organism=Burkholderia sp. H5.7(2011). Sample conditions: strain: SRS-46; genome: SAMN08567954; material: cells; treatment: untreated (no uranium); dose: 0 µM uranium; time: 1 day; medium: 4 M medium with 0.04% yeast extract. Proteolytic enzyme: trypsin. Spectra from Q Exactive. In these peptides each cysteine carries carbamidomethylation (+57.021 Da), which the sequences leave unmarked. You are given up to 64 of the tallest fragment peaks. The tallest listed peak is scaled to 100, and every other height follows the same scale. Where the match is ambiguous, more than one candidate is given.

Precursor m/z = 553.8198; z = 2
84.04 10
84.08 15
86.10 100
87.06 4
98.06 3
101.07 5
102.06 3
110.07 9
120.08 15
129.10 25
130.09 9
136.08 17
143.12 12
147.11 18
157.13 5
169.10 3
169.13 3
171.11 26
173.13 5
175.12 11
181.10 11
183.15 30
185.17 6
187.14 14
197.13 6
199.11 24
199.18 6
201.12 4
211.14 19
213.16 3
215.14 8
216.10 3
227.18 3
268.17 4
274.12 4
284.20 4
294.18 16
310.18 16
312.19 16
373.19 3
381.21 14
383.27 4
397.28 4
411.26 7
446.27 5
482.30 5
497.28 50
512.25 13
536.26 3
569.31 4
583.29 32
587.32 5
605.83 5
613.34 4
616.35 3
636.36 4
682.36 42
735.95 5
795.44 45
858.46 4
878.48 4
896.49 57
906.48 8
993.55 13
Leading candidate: LPTLVAMAYK 0.99
Chemical formula: C52H87N11O13S
Theoretical neutral mass: 1105.6206 Da
Cleavages seen: 9 of 9
Observed mass: 1105.625 Da
Residues whose order the peaks leave open: none
Labelled peaks: 86.10 (immonium L/I) | 896.49 (y8) | 497.28 (y9^2+) | 795.44 (y7) | 682.36 (y6) | 583.29 (y5) | 183.15 (a2) | 171.11 (int(VA)) | 129.10 (y1-H2O) | 199.11 (int(PT)) | 211.14 (b2) | 147.11 (y1) | 136.08 (immonium Y) | 294.18 (b3-H2O) | 310.18 (y2) | 312.19 (b3) | 84.08 (immonium K-NH3) | 187.14 (int(TL-CO)) | 381.21 (y3) | 993.55 (y9) | 512.25 (y4) | 143.12 (int(VA-CO)) | 181.10 (int(PT-H2O)) | 130.09 (y1-NH3) | 215.14 (int(TL)) | 411.26 (int(PTLV)) | 197.13 (int(TL-H2O)) | 185.17 (int(LV-CO)) | 482.30 (int(PTLVA)) | 284.20 (a3) | 274.12 (int(AMA)) | 613.34 (int(PTLVAM)) | 878.48 (y8-H2O) | 213.16 (int(LV)) | 373.19 (int(VAMA))